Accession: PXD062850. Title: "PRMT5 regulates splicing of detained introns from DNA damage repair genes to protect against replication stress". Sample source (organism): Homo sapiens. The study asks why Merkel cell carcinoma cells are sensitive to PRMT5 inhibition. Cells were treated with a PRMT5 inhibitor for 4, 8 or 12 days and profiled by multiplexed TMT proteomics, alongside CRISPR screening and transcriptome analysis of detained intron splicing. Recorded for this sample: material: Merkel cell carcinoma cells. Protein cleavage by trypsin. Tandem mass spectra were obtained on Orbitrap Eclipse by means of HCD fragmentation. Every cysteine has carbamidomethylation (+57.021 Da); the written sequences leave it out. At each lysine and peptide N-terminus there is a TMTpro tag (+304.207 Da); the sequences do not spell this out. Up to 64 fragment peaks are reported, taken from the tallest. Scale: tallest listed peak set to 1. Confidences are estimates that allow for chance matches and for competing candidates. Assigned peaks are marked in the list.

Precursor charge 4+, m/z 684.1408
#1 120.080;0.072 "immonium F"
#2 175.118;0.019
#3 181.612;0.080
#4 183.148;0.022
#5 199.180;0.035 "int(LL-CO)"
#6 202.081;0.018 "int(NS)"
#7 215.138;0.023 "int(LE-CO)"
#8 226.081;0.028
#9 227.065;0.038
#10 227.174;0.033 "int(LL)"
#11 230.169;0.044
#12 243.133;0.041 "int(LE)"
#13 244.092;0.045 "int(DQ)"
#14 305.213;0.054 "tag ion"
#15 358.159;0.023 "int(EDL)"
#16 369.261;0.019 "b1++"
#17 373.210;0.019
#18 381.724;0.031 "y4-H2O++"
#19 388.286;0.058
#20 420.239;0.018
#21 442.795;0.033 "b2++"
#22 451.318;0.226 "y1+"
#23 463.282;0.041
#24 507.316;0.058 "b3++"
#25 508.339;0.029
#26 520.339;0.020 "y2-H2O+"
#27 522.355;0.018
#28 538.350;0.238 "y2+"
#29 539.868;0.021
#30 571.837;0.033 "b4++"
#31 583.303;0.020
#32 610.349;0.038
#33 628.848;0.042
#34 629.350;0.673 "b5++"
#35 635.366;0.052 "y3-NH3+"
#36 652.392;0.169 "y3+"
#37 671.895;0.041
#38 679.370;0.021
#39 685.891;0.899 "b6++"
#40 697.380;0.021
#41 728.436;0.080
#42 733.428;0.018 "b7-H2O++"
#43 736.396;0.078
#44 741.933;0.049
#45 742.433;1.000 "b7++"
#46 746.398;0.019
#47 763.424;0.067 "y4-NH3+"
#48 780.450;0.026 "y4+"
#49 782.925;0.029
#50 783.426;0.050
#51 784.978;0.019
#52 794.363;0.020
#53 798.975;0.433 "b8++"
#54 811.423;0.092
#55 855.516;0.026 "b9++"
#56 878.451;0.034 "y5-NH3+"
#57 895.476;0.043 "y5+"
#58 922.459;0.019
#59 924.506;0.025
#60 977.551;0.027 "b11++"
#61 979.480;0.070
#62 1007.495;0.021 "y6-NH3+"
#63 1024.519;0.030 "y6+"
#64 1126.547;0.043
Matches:
#1 KFEEDLLLLEDQNSK	99%
Monoisotopic mass: 2732.5418 Da | Cleavages seen: 14 of 14 | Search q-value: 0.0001 | Protein's organism: Homo sapiens | Measured neutral mass: 2732.534 Da | Order not shown by the fragments: none
Likely co-fragmented peptide: SAFSNLFGGEPLSYTR [z=3] - y1+ = 175.118 | b2+ = 463.282 | b3+ = 610.349 | b4+ = 697.380 | y6+ = 736.396 | b5+ = 811.423 | y8+ = 922.459 | b6+ = 924.506 | y9+ = 979.480 | y10+ = 1126.547